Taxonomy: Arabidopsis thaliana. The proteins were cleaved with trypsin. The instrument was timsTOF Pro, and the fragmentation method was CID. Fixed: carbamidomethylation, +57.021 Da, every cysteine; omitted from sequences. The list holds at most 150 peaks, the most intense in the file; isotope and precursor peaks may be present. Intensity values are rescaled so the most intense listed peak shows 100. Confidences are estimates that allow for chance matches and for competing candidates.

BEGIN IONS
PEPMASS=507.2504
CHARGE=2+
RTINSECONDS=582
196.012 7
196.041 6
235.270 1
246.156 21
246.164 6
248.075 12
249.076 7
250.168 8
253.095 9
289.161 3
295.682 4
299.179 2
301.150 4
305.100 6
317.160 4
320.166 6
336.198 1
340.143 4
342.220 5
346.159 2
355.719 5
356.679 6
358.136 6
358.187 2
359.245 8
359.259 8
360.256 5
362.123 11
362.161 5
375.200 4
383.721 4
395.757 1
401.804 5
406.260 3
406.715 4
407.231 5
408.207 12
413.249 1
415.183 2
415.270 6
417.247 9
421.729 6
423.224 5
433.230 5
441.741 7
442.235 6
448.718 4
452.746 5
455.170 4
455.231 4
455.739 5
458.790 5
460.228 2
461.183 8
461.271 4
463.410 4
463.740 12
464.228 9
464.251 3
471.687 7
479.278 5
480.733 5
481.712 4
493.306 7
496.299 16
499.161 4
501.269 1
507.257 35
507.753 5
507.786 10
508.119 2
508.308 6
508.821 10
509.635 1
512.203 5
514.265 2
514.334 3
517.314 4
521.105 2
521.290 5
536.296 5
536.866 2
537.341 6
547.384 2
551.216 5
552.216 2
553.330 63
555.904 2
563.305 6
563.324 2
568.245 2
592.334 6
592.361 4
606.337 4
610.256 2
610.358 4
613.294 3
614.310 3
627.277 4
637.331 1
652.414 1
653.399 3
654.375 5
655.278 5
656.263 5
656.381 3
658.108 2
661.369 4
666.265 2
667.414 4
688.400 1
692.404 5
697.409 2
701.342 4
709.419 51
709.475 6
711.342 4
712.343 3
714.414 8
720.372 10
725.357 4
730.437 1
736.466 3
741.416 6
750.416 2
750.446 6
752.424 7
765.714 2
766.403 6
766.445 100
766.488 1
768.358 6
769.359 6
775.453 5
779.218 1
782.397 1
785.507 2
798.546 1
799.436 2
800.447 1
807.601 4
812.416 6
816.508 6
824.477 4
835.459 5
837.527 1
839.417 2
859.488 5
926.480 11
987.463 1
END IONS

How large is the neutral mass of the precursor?
First m/z − 1.00728, then × 2: 1012.486 Da.

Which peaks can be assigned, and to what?
246.156: y2+, 359.245: y3+, 496.299: y4+, 553.330: y5+, 709.419: y7+, 766.445: y8+, 383.721: y8++, 926.480: y9+, 463.740: y9++, 248.075: b2+, 305.100: b3+, 362.123: b4+, 461.183: b5+, 655.278: b7+, 768.358: b8+, 342.220: y3-NH3+, 479.278: y4-NH3+, 536.296: y5-NH3+, 692.404: y7-NH3+, 375.200: y8-NH3++, 455.231: y9-NH3++, 627.277: a7+, 507.257: precursor++, 507.753: precursor++ M+1, 769.359: b8+ M+1

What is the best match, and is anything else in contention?
SCGGVGHIAR [secure, 99%]

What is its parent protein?
Cold shock protein 1 (CSP1, O65639), residues 234 to 243; the same sequence is also encoded elsewhere (other genes: 4).

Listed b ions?
b2, b3, b4, b5, b7 and b8.